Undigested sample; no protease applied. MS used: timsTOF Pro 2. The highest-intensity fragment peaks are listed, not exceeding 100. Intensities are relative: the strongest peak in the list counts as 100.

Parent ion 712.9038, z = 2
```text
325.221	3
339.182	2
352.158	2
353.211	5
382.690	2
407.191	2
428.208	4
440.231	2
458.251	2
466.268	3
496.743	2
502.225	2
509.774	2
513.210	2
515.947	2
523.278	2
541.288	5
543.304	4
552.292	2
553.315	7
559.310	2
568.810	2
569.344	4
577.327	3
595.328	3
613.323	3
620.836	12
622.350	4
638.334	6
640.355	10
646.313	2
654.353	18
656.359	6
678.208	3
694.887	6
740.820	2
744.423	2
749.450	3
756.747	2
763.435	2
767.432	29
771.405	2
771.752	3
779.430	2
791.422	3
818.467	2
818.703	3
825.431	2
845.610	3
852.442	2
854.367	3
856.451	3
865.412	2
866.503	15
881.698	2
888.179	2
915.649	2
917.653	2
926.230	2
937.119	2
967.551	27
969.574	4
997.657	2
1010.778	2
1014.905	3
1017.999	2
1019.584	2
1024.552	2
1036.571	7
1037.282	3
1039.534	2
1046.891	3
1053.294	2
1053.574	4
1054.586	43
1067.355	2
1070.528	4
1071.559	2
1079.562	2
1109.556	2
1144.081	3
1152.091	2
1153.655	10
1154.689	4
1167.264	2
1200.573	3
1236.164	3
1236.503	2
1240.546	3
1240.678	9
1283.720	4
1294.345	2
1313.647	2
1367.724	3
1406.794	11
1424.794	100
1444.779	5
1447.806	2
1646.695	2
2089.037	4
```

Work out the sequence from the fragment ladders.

The precursor ion at m/z 712.9038 carries charge 2+, so its neutral mass is 1423.793 Da.

From the C-terminus, the y series, with water plus one proton (19.018) as its origin:
y ion 466.268: +447.250 = an unassigned stretch
y ion 553.315: +87.047 = S
y ion 654.353: +101.038 = T
y ion 767.432: +113.079 = L/I
y ion 866.503: +99.071 = V
y ion 967.551: +101.048 = T
y ion 1054.586: +87.035 = S
y ion 1153.655: +99.069 = V
y ion 1240.678: +87.023 = S
Taking the last y ion from MH+ leaves 184.12 = a gap that may be A + L/I (this step gives no order)

In the b series, reading runs from the N-terminus and begins at a proton (1.007):
b ion 458.251: +457.244 = an unassigned stretch
b ion 559.310: +101.059 = T

Sequence with mass gaps: {184.12}SVSTVLTS{447.250}. L stands for leucine or isoleucine, which have the same mass.

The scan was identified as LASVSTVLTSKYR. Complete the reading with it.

184.12 = LA (calculated 184.121)
447.250 = KYR (calculated 447.259)
Peptide mass: 1423.803 Da (calculated).

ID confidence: 0.99
Peak assignments: 466.268: y3 +KYR; 553.315: y4 +S; 654.353: y5 +T; 767.432: y6 +L; 866.503: y7 +V; 967.551: y8 +T; 1054.586: y9 +S; 1153.655: y10 +V; 577.327: y10++; 1240.678: y11 +S; 620.836: y11++; 656.359: y12++ +A; 458.251: b5; 559.310: b6 +T; 1036.571: y9-H2O; 568.810: y10-NH3++; 353.211: b4-H2O; 541.288: b6-H2O; 640.355: b7-H2O; 1424.794: parent